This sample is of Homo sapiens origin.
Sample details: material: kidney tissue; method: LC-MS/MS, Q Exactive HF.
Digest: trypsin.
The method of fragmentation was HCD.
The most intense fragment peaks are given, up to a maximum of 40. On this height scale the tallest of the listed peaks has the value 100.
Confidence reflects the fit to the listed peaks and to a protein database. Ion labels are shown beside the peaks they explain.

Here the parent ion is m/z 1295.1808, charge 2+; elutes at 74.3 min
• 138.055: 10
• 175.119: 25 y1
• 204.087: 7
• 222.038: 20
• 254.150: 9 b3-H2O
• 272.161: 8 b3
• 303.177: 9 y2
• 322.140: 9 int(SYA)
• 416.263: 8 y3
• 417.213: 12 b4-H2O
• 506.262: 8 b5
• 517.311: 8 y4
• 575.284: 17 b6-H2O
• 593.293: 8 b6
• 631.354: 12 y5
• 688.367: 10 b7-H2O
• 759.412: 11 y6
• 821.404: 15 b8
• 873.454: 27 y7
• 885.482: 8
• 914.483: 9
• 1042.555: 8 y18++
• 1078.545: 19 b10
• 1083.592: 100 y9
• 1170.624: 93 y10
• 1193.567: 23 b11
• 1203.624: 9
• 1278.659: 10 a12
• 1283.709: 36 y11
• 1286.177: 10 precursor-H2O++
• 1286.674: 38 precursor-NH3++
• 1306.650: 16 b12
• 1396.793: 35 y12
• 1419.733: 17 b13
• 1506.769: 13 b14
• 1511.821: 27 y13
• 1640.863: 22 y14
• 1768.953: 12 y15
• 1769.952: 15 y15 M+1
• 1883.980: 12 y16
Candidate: ALSYASLDKEDLLSPINQNTLQR (99%)
Formula: C112H185N31O39
Source protein: Rapamycin-insensitive companion of mTOR (RICTOR, Q6R327)
Location: 1383-1405
Taxon: Homo sapiens
Measured neutral mass: 2588.347 Da